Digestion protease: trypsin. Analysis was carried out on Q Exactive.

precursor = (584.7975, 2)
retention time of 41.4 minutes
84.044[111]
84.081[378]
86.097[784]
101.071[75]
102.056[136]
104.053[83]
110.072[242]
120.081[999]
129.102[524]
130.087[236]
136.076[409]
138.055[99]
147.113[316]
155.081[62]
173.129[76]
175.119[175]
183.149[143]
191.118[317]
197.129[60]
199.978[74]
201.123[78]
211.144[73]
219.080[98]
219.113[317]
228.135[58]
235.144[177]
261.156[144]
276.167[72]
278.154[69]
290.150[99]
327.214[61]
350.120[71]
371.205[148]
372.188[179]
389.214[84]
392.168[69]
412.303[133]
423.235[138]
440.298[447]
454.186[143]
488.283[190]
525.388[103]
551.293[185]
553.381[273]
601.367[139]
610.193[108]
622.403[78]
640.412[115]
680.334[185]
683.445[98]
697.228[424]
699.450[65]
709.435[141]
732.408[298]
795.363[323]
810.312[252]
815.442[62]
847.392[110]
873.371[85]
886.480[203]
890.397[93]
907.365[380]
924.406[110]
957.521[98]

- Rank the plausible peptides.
  FAAM(+15.99)MLVQNK (0.98)

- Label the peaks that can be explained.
  120.081 imm. F, 86.097 imm. L/I, 129.102 y1-H2O, 84.081 imm. K-NH3, 191.118 a2, 219.113 b2, 147.113 y1, 732.408 y6, 130.087 y1-NH3, 886.480 y8-CH4SO, 488.283 y4, 372.188 y3-NH3, 371.205 y3-H2O, 261.156 y2, 601.367 y5, 84.044 imm. Q-NH3, 290.150 b3, 957.521 y9-CH4SO, 389.214 y3, 104.053 imm. M, 101.071 imm. Q, 350.120 int. AM(+15.99)M, 392.168 int. M(+15.99)ML, 815.442 y7-CH4SO
Probably mixed in: RGIIISSTEDEQFTR [z=3] - 175.119 y1, 276.167 y2, 327.214 b3, 423.235 y3, 440.298 b4, 551.293 y4, 553.381 b5, 640.412 b6, 680.334 y5, 795.363 y6, 924.406 y7